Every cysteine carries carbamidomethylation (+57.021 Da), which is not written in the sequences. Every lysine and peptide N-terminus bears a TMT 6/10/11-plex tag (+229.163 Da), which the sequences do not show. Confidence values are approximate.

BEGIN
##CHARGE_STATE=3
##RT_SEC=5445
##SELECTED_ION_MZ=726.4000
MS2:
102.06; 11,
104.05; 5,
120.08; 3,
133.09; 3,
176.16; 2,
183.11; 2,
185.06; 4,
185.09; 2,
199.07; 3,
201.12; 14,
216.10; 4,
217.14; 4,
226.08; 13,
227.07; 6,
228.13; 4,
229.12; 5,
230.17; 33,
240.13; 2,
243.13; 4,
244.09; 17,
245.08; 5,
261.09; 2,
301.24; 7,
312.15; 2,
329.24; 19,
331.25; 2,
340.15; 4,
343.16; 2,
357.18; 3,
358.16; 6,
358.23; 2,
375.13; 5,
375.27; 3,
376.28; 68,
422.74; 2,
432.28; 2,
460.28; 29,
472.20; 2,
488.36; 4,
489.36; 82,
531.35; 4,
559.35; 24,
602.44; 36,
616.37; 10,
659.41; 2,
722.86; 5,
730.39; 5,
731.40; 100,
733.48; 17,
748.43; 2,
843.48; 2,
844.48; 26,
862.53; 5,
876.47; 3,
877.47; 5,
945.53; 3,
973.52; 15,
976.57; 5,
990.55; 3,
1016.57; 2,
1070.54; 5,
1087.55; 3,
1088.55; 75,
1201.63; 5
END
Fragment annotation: y1 +K (376.28), y2 +I (489.36), y3 +I (602.44), y4 +M (733.48), y5 +E (862.53), y6 +N (976.57), b1 +V (329.24), b2 +M (460.28), b3 +V (559.35), b4 +G (616.37), b5 +D (731.40), b6 +L (844.48), b7 +E (973.52), b8 +D (1088.55), b9 +I (1201.63), b8-18 (1070.54), a1 (301.24), a2 (432.28), a3 (531.35), a7 (945.53), DL-28 internal (201.12), NE-28 internal (216.10), NE-18 internal (226.08), ED-18 internal (227.07), IN internal (228.13), DL internal (229.12), LE internal (243.13), NE internal (244.09), ED internal (245.08), EM internal (261.09), DLE-18 internal (340.15), DIN internal (343.16), INE internal (357.18), DLE internal (358.16), NEM internal (375.13), EDIN internal (472.20), imm(E) (102.06), imm(M) (104.05), cleaved tag (230.17)
First choice: VMVGDLEDINEMIIK (probable, 90%)
Formula: C90[13C]8H167N19[15N]2O29S2 | Calculated monoisotopic mass: 2176.1889 Da | Mass error: -4.9 ppm | Bonds covered: 14 of 14 | Protein match: Dystrophin (Dmd, P11531)

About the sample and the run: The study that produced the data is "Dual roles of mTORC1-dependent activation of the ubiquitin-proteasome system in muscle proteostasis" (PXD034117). The biological source of the sample is Mus musculus. Conditions of this sample: material: skeletal muscle. Peptides were generated by digestion with trypsin. Instrument for these spectra: Q Exactive HF.